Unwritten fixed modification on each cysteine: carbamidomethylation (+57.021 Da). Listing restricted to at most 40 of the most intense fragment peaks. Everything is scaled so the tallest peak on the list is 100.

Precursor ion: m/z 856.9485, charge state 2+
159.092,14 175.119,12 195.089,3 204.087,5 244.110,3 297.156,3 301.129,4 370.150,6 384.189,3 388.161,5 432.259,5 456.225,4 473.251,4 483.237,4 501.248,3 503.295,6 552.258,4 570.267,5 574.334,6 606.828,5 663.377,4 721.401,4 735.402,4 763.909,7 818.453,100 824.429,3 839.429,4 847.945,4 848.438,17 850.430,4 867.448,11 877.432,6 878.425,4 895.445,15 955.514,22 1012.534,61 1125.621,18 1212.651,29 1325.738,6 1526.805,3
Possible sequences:
#1 WGGSLSIGHPFAATGVR (99%)
Calculated monoisotopic mass: 1711.8794 Da
Precursor error: +1.8 ppm
Explained intensity: 92%
Bonds covered: 14 of 16
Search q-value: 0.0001
Protein: acetyl-CoA C-acyltransferase (A0A8R2R375)
Position in protein: 415-431
Residues the ladder does not order: T14-V16
Assigned peaks: 159.092 [immonium W] | 175.119 [y1] | 195.089 [int(GH)] | 244.110 [b2] | 301.129 [b3] | 370.150 [b4-18] | 388.161 [b4] | 432.259 [y4] | 473.251 [a5] | 483.237 [b5-18] | 501.248 [b5] | 503.295 [y5] | 570.267 [b6-18] | 574.334 [y6] | 606.828 [y12^2+] | 663.377 [y13^2+] | 721.401 [y7] | 735.402 [y15^2+] | 763.909 [y16^2+] | 818.453 [y8] | 847.945 [prec-18^2+] | 848.438 [prec-17^2+] | 867.448 [a9] | 877.432 [b9-18] | 895.445 [b9] | 955.514 [y9] | 1012.534 [y10] | 1125.621 [y11] | 1212.651 [y12] | 1325.738 [y13] | 1526.805 [y16]

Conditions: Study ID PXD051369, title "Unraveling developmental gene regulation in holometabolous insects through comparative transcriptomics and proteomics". Organism(s): Bombyx mori. Conditions of this sample: material: whole animal; time: egg, freshly laid (white); stage: egg. Digestion was done with trypsin. The peptide ions were fragmented by HCD; the mass spectrometer was Orbitrap Exploris 480.